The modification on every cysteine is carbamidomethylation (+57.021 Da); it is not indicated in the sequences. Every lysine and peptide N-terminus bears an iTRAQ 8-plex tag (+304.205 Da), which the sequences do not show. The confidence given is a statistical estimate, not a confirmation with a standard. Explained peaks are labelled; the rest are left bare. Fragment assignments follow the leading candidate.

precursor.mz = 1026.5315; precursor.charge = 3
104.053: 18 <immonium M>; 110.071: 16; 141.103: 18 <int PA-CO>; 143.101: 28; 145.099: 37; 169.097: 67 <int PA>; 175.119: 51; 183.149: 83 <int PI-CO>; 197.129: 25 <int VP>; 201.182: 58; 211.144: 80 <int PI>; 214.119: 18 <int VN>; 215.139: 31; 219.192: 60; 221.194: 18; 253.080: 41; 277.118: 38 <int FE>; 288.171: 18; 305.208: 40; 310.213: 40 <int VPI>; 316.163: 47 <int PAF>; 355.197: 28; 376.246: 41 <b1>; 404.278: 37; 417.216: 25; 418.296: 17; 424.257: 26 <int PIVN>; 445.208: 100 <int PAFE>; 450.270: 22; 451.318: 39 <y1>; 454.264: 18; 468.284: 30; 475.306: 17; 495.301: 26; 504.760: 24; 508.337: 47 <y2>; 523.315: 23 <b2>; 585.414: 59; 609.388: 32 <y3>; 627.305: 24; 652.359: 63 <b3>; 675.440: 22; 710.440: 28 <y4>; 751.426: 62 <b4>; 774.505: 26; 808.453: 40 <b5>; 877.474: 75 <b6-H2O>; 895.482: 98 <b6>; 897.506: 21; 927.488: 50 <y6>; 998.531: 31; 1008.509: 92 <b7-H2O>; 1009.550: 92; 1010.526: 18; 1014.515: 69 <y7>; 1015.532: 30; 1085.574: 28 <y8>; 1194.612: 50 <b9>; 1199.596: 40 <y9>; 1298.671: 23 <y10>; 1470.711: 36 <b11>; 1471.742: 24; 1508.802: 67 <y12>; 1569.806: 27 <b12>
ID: AFEVGSMPAFEVPIVNASGCTTGK (99%)
Calculated mass: 3076.5823 Da | Error: -3.1 ppm | Share of listed intensity explained: 62% | Protein's organism: Penaeus vannamei | Observed mass: 3076.573 Da

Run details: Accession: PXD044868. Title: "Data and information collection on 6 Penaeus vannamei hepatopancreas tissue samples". Sampled organism(s): Penaeus vannamei. Experimental condition: material: hepatopancreas; treatment: white spot syndrome virus infection; time: 12 h post infection. The protein sample was treated with trypsin for digestion. Instrument = Q Exactive HF.